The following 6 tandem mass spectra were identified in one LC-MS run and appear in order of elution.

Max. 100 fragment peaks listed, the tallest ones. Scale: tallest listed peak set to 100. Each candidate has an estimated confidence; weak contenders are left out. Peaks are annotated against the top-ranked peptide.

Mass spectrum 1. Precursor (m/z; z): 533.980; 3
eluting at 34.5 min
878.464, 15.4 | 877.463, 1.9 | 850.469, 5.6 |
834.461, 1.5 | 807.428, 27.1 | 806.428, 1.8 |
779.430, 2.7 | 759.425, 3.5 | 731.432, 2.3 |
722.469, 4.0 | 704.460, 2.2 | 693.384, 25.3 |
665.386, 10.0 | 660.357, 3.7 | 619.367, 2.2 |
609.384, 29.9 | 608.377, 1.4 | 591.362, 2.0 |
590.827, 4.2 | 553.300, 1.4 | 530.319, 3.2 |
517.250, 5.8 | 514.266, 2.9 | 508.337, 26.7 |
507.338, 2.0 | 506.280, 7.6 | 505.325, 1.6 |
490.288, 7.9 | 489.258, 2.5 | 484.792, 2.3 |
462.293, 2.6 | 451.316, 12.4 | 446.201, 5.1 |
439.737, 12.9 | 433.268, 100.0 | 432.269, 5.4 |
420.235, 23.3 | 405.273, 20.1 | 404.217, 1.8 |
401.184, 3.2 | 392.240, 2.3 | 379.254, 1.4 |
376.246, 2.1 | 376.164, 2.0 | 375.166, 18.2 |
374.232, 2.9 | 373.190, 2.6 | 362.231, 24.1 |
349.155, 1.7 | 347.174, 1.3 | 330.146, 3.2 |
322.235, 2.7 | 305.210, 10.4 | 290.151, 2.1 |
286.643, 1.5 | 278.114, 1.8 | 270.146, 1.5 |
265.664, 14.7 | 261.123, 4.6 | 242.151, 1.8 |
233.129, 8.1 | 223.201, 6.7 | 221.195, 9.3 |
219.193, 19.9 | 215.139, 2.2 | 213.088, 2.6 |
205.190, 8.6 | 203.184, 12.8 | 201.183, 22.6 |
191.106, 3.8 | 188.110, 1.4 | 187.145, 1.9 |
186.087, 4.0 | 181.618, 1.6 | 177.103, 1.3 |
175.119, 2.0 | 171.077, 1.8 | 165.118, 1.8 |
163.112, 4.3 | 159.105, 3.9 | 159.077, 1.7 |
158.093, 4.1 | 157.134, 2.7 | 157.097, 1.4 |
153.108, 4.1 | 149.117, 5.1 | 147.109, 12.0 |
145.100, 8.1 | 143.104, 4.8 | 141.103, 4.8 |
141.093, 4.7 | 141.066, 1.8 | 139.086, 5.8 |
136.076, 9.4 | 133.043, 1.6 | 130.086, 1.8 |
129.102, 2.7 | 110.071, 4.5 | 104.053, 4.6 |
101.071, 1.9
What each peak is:
  451.316 y1 +K(itraq8)
  508.337 y2 +G
  609.384 y3 +T
  722.469 y4 +L
  362.231 b1 +(itraq8)-G
  433.268 b2 +A
  530.319 b3 +P
  693.384 b4 +Y
  807.428 b5 +N
  878.464 b6 +A
  704.460 y4-H2O
  405.273 a2
  665.386 a4
  779.430 a5
  850.469 a6
  141.066 int TG-H2O
  158.093 int NA-CO
  159.077 int TG
  186.087 int NA
  187.145 int LT-CO
  215.139 int LT
  233.129 int PY-CO
  261.123 int PY
  278.114 int YN
  375.166 int PYN
  446.201 int APYN
  136.076 imm. Y
  305.210 cleaved tag
Candidate peptides:
1) (itraq8)-GAPYNALTGK(itraq8) - high, 99%
Monoisotopic mass: 1598.9242 Da
Share of listed intensity explained: 54%
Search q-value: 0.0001
Order not fixed by the main ion series: none

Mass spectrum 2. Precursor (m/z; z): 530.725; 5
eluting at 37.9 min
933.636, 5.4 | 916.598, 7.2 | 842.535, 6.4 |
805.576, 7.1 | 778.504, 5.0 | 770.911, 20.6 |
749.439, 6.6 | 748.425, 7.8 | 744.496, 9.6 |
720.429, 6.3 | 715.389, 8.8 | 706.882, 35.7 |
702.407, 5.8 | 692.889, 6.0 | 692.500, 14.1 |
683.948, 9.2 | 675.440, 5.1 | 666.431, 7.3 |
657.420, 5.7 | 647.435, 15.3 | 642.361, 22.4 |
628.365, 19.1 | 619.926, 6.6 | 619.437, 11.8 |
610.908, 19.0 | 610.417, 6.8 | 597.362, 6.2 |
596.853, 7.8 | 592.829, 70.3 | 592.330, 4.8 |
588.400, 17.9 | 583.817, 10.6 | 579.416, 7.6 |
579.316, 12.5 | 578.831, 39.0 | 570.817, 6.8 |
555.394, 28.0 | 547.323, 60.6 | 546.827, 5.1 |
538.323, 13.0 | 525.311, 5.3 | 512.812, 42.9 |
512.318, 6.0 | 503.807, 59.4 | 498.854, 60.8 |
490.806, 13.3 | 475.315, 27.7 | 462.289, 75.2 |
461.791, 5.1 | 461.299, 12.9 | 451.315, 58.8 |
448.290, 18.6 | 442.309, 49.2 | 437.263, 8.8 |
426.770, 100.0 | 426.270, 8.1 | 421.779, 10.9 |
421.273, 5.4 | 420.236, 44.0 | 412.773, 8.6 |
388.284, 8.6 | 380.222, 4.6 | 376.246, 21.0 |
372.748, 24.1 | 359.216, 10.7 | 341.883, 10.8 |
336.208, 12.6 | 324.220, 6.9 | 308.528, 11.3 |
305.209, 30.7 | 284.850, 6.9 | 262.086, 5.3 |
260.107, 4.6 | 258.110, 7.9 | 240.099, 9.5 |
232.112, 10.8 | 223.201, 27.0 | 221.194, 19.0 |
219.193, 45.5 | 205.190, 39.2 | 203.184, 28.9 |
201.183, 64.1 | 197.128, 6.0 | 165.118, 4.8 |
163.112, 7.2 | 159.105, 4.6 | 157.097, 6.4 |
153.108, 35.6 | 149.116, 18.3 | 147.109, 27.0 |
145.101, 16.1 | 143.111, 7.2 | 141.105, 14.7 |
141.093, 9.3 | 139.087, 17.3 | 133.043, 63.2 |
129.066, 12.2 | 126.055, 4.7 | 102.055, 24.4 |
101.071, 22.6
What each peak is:
  451.315 y1 +K(itraq8)
  442.309 y2²⁺ +K(itraq8)
  498.854 y3²⁺ +L
  555.394 y4²⁺ +I
  683.948 y6²⁺ +EQ
  420.236 b1 +(itraq8)-D
  426.770 b2²⁺ +K(itraq8)
  462.289 b3²⁺ +A
  512.812 b4²⁺ +T
  592.829 b5²⁺ +C(cam)
  642.361 b6²⁺ +V
  706.882 b7²⁺ +E
  770.911 b8²⁺ +Q
  610.908 y5-NH3²⁺
  503.807 b4-H2O²⁺
  583.817 b5-H2O²⁺
  101.071 imm. Q
  102.055 imm. E
  133.043 imm. C(cam)
  305.209 cleaved tag
Candidate peptides:
1) (itraq8)-DK(itraq8)ATC(cam)VEQILK(itraq8)K(itraq8) - high, 99%
Monoisotopic mass: 2648.5970 Da
Share of listed intensity explained: 45%
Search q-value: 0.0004
Order not fixed by the main ion series: none

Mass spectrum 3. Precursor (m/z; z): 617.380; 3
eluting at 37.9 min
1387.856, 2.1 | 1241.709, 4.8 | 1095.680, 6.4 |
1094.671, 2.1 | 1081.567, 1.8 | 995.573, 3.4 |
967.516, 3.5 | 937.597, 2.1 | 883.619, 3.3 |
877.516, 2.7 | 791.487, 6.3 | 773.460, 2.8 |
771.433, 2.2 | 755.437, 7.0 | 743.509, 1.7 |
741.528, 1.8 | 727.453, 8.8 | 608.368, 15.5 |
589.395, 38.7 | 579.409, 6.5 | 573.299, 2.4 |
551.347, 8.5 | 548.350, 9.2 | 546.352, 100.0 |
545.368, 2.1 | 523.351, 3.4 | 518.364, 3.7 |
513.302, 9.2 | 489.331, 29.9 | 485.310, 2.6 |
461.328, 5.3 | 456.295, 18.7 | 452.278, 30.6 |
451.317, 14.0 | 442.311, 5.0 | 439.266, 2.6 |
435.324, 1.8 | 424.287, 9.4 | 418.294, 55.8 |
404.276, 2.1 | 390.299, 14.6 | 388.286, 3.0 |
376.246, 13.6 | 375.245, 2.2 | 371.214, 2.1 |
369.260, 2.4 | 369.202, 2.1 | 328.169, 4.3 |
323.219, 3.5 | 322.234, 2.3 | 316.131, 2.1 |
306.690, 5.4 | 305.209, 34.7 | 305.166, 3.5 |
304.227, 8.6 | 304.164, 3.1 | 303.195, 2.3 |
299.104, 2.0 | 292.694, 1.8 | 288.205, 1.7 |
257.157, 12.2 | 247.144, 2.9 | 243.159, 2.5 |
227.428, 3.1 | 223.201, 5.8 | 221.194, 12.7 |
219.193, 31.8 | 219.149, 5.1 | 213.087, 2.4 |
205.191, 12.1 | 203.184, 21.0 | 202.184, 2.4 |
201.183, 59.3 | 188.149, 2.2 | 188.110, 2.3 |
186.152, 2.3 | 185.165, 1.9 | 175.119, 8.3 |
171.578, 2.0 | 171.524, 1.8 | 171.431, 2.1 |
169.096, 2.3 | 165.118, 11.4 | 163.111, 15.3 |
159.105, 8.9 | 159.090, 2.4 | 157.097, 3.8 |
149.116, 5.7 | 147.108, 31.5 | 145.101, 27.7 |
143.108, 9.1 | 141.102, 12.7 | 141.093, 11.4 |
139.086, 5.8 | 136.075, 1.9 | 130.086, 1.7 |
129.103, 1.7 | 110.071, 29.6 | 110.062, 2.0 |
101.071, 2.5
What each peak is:
  451.317 y1 +K(itraq8)
  883.619 y2 +K(itraq8)
  442.311 y2²⁺
  548.350 y4²⁺ +PD
  452.278 b1 +(itraq8)-F
  551.347 b2 +V
  608.368 b3 +G
  755.437 b4 +F
  967.516 b6 +PD
  424.287 a1
  523.351 a2
  305.209 cleaved tag
Candidate peptides:
1) (itraq8)-FVGFPDK(itraq8)K(itraq8) - fairly high, 90%
Monoisotopic mass: 1849.1230 Da
Share of listed intensity explained: 15%
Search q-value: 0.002
Order not fixed by the main ion series: P5-D6

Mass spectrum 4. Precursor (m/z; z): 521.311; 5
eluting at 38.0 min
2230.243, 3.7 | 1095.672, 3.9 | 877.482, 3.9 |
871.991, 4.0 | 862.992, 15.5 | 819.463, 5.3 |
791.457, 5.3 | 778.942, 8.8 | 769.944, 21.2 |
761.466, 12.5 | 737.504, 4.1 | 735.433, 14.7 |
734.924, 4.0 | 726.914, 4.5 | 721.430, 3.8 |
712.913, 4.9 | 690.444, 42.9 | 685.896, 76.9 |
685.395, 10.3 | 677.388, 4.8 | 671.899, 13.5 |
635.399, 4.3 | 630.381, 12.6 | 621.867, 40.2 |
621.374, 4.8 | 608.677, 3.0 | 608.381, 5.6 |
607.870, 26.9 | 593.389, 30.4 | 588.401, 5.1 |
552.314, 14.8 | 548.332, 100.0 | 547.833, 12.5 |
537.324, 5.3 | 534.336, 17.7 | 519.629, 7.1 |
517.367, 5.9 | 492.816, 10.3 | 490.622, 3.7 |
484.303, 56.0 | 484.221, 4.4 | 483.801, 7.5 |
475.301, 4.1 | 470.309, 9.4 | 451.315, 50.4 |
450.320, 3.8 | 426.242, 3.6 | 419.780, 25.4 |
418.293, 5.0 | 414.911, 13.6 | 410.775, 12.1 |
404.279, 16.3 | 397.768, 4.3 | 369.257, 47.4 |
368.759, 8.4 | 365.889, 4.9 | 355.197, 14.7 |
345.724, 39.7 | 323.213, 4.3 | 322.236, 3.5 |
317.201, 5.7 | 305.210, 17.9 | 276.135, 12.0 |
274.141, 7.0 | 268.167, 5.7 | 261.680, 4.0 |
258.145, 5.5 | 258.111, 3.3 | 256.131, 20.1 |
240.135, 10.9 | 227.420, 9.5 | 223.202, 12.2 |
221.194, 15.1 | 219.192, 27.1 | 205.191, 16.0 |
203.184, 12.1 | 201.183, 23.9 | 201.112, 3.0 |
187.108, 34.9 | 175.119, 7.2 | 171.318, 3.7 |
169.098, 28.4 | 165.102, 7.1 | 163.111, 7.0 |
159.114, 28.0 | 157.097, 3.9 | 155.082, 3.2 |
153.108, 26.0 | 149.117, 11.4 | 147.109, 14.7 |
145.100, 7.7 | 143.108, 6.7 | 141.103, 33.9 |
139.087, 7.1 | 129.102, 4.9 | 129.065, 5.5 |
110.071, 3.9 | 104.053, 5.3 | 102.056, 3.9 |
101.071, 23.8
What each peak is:
  451.315 y1 +K(itraq8)
  261.680 y2²⁺ +A
  593.389 y3 +A
  690.444 y4 +P
  345.724 y4²⁺
  737.504 b1 +(itraq8)-K(itraq8)
  369.257 b1²⁺
  419.780 b2²⁺ +T
  484.303 b3²⁺ +E
  1095.672 b4 +Q
  548.332 b4²⁺
  621.867 b5²⁺ +F
  685.896 b6²⁺ +Q
  735.433 b7²⁺ +V
  778.942 b8²⁺ +S
  871.991 b10²⁺ +VS
  607.870 y10-H2O²⁺
  671.899 y11-H2O²⁺
  410.775 b2-H2O²⁺
  475.301 b3-H2O²⁺
  677.388 b6-NH3²⁺
  726.914 b7-NH3²⁺
  769.944 b8-H2O²⁺
  819.463 b9-H2O²⁺
  862.992 b10-H2O²⁺
  141.103 int AP-CO
  169.098 int AP
  187.108 int VS
  240.135 int APA
  258.145 int SVA
  268.167 int VAP
  276.135 int QF
  355.197 int SVAP
  101.071 imm. Q
  102.056 imm. E
  305.210 cleaved tag
Candidate peptides:
1) (itraq8)-K(itraq8)TEQFQVSVSVAPAAK(itraq8) - high, 99%
Monoisotopic mass: 2601.5258 Da
Share of listed intensity explained: 60%
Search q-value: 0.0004
Order not fixed by the main ion series: V9-S10, V11-A12

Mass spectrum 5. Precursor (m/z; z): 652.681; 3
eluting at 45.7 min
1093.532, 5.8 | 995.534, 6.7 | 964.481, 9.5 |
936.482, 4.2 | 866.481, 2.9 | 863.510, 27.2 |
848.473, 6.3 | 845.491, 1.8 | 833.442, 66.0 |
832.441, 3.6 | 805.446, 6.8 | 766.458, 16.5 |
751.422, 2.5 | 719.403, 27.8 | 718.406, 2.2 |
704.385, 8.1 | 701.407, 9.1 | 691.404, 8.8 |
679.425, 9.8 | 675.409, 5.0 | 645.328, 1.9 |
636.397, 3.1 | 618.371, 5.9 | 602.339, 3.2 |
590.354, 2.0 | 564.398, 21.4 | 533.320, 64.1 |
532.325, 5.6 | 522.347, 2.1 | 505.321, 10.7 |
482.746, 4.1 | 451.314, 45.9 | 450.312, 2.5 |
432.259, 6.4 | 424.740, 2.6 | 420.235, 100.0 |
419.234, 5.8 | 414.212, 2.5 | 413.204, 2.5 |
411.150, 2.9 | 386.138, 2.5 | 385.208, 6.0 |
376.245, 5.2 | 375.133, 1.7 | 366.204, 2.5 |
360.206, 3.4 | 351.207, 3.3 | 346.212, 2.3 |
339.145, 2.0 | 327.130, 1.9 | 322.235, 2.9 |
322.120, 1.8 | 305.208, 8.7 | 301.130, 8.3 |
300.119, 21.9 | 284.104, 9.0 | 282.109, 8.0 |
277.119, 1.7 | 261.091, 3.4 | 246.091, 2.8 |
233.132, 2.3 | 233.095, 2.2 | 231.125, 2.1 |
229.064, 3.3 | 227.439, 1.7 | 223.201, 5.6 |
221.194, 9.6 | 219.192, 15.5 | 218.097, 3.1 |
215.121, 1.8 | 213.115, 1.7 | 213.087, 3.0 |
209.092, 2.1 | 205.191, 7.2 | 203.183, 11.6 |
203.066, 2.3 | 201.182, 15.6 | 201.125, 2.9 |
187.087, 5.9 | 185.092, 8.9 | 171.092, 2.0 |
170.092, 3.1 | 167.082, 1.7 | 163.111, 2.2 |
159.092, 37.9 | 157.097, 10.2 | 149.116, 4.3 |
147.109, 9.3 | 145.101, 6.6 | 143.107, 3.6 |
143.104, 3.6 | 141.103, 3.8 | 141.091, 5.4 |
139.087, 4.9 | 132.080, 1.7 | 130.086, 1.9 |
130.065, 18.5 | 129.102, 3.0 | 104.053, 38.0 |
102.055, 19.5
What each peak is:
  451.314 y1 +K(itraq8)
  564.398 y2 +I
  679.425 y3 +D
  766.458 y4 +S
  863.510 y5 +P
  432.259 y5²⁺
  420.235 b1 +(itraq8)-D
  533.320 b2 +I
  719.403 b3 +W
  833.442 b4 +N
  964.481 b5 +M
  1093.532 b6 +E
  845.491 y5-H2O
  505.321 a2
  691.404 a3
  805.446 a4
  936.482 a5
  157.097 int PS-CO
  167.082 int PS-H2O
  185.092 int PS
  203.066 int SD
  218.097 int NM-CO
  233.095 int ME-CO
  246.091 int NM
  261.091 int ME
  282.109 int PSD-H2O
  300.119 int PSD
  301.130 int WN
  375.133 int NME
  413.204 int PSDI
  414.212 int IWN
  102.055 imm. E
  104.053 imm. M
  159.092 imm. W
Candidate peptides:
1) (itraq8)-DIWNMEPSDIK(itraq8) - high, 99%
Monoisotopic mass: 1955.0284 Da
Share of listed intensity explained: 66%
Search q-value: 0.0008
Order not fixed by the main ion series: none

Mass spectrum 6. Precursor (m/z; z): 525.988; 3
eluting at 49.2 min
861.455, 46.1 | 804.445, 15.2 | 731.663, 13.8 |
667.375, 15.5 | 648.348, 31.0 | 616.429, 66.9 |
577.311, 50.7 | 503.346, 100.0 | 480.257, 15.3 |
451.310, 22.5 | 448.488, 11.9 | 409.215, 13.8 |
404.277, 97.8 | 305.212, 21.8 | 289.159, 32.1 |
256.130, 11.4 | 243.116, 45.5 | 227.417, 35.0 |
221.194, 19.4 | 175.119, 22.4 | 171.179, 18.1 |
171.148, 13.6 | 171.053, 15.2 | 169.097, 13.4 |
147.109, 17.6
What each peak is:
  175.119 y1 +R
  409.215 y3 +SF
  480.257 y4 +A
  577.311 y5 +P
  289.159 y5²⁺
  648.348 y6 +A
  804.445 y8 +GV
  861.455 y9 +G
  404.277 b1 +(itraq8)-V
  503.346 b2 +V
  616.429 b3 +L
  169.097 int AP
  256.130 int PAS
  305.212 cleaved tag
Candidate peptides:
1) (itraq8)-VVLVGGVAPASFR - high, 99%
Monoisotopic mass: 1574.9451 Da
Share of listed intensity explained: 70%
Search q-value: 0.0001
Order not fixed by the main ion series: G6-V7, S11-F12

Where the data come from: Material from Capra hircus was analysed. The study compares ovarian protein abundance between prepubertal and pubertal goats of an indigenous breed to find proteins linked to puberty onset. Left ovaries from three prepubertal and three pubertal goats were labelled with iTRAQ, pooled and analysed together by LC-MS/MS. Sample conditions: strain: Anhui white goat; material: ovary; itraq mix: prepubertal and pubertal ovaries. Digestion of the proteins employed trypsin. The experiment used Q Exactive HF as its mass spectrometer.